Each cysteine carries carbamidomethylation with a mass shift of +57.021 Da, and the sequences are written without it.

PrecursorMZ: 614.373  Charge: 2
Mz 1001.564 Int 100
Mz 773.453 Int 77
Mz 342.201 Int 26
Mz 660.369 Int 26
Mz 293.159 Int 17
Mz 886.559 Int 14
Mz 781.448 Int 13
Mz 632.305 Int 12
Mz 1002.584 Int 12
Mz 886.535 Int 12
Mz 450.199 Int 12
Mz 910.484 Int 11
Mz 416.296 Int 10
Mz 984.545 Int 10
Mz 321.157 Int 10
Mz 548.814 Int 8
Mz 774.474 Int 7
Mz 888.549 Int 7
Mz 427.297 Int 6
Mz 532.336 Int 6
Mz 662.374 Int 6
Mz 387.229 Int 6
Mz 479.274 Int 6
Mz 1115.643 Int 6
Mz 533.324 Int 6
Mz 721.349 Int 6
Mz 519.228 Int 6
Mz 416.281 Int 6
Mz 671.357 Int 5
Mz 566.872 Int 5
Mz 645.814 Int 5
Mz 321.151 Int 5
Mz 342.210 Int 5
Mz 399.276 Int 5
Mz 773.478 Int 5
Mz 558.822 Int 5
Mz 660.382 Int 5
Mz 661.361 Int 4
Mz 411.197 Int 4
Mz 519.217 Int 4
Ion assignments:
1001.564	y8
773.453	y6
342.201	b3
660.369	y5
886.535	y7
416.296	y3
984.545	y8-NH3
548.814	y9-H2O++
387.229	y6++
399.276	y3-NH3
Best hit: IIDILEDKIR
Certainty: high
PTMs: none
Molecular formula: C55H98N14O17
Monoisotopic mass: 1226.7234 Da
Intensity explained: 56%
Bond coverage: 5 of 9
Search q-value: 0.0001
Neutral mass: 1226.731 Da
Residues the ladder does not order: E6-D7, K8-R10

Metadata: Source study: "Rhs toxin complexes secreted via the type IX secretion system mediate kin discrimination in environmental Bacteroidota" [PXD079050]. Species: Chryseobacterium nematophagum. Experimental condition: material: culture supernatant (secreted proteins); time: overnight culture; extract: TCA precipitation. The digesting enzyme was trypsin. The experiment used timsTOF HT as its mass spectrometer.